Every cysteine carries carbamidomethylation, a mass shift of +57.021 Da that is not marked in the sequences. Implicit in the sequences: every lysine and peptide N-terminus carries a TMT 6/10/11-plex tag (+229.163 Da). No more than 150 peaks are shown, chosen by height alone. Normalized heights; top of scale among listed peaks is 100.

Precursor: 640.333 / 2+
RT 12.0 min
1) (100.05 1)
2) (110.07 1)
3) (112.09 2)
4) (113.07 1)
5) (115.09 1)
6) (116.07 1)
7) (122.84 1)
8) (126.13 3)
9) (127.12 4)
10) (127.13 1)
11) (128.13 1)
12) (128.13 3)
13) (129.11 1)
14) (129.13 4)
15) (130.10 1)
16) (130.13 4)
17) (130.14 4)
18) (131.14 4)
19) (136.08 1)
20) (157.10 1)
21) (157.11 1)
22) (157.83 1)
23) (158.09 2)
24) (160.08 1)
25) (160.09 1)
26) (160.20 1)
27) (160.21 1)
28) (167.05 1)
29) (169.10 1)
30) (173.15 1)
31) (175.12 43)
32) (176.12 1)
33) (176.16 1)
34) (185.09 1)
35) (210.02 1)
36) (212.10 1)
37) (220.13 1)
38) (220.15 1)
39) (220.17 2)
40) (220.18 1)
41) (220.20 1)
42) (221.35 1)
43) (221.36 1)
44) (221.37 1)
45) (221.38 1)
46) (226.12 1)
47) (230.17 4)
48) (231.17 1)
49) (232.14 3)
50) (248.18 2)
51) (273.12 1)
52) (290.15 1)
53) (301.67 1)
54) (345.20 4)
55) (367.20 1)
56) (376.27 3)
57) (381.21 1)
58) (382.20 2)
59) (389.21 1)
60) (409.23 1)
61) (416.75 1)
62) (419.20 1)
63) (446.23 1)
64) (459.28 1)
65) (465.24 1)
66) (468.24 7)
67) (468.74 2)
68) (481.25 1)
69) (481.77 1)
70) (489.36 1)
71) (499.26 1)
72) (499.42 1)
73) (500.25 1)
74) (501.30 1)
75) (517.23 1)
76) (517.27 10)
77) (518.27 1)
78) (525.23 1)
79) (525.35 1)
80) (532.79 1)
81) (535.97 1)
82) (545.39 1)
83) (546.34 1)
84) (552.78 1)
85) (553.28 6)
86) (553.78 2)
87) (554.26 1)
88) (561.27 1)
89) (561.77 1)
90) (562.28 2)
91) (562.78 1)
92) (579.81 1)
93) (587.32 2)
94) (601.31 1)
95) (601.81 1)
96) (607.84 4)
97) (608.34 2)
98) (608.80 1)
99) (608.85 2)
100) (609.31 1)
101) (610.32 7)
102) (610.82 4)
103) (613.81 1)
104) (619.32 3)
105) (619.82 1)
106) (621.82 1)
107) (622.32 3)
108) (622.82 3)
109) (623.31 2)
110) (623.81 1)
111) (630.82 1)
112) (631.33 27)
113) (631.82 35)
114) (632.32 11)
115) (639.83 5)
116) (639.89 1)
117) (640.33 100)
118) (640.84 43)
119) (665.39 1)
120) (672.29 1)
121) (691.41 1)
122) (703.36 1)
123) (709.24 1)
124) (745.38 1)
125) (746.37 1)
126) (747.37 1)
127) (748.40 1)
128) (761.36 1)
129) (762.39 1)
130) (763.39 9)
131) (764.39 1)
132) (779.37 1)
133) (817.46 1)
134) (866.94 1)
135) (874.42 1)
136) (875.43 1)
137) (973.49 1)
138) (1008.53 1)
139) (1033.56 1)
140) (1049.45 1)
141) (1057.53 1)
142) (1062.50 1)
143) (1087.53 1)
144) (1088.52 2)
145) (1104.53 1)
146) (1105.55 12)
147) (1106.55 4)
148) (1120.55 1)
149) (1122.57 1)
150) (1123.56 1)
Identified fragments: y1 +R 175.12; y2 +D 290.15; y3 +V 389.21; y4 +Q 517.27; y6 +FD 779.37; y7²⁺ +R 468.24; b1 +D 345.20; b2 +R 501.30; b4 +FD 763.39; b4²⁺ 382.20; b5²⁺ +Q 446.23; b7 +VD 1105.55; b7²⁺ 553.28; y1-H2O 157.11; y1-NH3 158.09; y2-NH3 273.12; y4-H2O 499.26; y4-NH3 500.25; y6-H2O 761.36; b4-H2O 745.38; b4-NH3 746.37; b5-NH3 874.42; b6-NH3 973.49; b7-H2O 1087.53; b7-NH3 1088.52; precursor-H2O²⁺ 631.33; precursor-NH3²⁺ 631.82; precursor²⁺ 640.33; internal RFD 419.20; imm(R-NH3) 112.09; imm(R) 129.11; cleaved tag 230.17; tag reporter 126.13; tag reporter 127.12; tag reporter 127.13; tag reporter 128.13; tag reporter 128.13; tag reporter 129.13; tag reporter 130.13; tag reporter 130.14; tag reporter 131.14; y1+i 176.12; cleaved tag+i 231.17; y7²⁺+i 468.74; y4+i 518.27; b7²⁺+i 553.78; precursor-NH3²⁺+i 632.32; precursor²⁺+i 640.84; b4-NH3+i 747.37; b4+i 764.39; b5-NH3+i 875.43; b7+i 1106.55
Sequence: DRFDQVDR 98%
PTMs: only the fixed ones | Calculated mass: 1278.6520 Da | Explained intensity: 78% | Bonds covered: 6 of 7 | Protein match: ATP-dependent helicase (DQK91_13335, A0A6P1ZEV6) | Residues: 955-962 | Neutral mass: 1278.651 Da | Order not shown by the fragments: F3-D4

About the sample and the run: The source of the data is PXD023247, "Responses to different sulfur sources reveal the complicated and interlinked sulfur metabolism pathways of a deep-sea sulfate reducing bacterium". The sample was sourced from Oceanidesulfovibrio marinus. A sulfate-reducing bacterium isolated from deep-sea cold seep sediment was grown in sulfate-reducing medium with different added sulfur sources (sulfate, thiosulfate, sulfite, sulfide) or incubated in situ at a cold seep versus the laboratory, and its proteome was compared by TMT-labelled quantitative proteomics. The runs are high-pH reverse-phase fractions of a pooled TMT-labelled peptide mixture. Conditions of this sample: run type: fraction series; strain: CS1; material: cells. Proteins were digested with trypsin. The mass spectrometer used was Q Exactive Plus, with HCD as the fragmentation method.